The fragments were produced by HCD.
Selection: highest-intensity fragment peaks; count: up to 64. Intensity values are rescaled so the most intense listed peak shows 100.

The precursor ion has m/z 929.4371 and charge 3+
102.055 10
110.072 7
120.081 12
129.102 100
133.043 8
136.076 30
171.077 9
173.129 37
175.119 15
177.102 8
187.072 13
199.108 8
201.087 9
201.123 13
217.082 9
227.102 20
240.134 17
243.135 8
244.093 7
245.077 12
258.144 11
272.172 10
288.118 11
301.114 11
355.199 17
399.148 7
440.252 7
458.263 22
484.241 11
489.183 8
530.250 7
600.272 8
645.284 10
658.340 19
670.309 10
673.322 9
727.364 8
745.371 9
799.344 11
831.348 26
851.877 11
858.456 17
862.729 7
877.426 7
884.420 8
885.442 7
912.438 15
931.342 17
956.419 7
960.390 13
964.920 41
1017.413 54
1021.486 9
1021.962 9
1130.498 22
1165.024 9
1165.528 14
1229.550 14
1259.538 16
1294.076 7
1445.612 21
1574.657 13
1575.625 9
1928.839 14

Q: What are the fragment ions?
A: 489.183 is y4, 645.284 is y5 +R, 831.348 is y7 +GE, 960.390 is y8 +E, 1017.413 is y9 +G, 1130.498 is y10 +L, 1259.538 is y11 +E, 1445.612 is y13 +GE, 1574.657 is y14 +E, 851.877 is y15++ +K, 1928.839 is y17 +PE, 964.920 is y17++, 1165.024 is y21++, 1229.550 is y22++ +E, 862.729 is y23+++ +K, 201.123 is b2 +SL, 458.263 is b4 +KE, 745.371 is b7 +SEA, 858.456 is b8 +L, 885.442 is b16++, 245.077 is y2-H2O, 440.252 is b4-H2O, 727.364 is b7-H2O, 173.129 is a2, 187.072 is int EG, 199.108 is int PE-CO, 201.087 is int EA, 217.082 is int ES, 227.102 is int PE, 240.134 is int KE-H2O, 243.135 is int EL, 244.093 is int GEG, 258.144 is int KE, 288.118 is int SEA, 355.199 is int PEK, 484.241 is int PEKE, 670.309 is int PEKEGE, 102.055 is Imm-E, 1165.528 is y21++ isotope

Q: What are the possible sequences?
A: SLKESEALPEKEGEELGEGERPEED
Confidence: confident, 99%
Runners-up: none close